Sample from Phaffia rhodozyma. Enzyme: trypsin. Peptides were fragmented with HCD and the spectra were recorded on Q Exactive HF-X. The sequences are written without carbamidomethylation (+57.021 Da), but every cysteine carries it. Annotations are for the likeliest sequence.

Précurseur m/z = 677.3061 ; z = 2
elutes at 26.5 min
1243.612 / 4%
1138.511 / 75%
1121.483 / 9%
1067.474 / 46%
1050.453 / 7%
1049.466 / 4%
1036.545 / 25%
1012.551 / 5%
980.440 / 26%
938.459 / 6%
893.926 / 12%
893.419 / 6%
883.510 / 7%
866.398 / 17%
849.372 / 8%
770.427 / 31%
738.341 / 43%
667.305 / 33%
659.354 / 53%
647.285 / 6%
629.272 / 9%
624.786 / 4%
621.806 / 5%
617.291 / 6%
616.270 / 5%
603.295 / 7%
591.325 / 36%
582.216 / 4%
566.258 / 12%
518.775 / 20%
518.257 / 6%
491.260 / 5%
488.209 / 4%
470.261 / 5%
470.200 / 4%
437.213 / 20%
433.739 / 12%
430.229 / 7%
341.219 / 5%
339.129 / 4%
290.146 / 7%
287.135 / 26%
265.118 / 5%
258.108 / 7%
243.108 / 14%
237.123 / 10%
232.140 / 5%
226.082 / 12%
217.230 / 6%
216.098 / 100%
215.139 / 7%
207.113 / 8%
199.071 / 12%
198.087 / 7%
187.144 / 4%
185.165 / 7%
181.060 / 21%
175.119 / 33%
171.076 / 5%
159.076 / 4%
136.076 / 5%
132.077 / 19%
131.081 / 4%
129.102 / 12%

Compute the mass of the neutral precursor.
Neutral mass: 1352.598 Da; formula: (m/z − 1.00728) × 2.

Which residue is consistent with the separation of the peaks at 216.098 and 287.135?
The spacing comes out at 71.037. That corresponds to alanine (A), residue mass 71.037.

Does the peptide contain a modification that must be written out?
No.

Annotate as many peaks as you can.
y1 175.119
y2 290.146
y3 437.213
y4 566.258
y5 667.305
y6 738.341
y7 866.398
y8 980.440
y9 1067.474
y10 1138.511
b2 216.098
b3 287.135
b5 488.209
b6 616.270
y7-17 849.372
y9-18 1049.466
y9-17 1050.453
y10-17 1121.483
y11-18(2+) 624.786
b2-18 198.087
b2-17 199.071
b5-18 470.200
AS-28 internal 131.081
AS internal 159.076
NQ internal 243.108

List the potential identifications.
#1 SQASNQATEFDR (0.99)

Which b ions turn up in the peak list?
b2, b3, b5 and b6.

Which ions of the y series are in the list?
y1, y2, y3, y4, y5, y6, y7, y8, y9 and y10.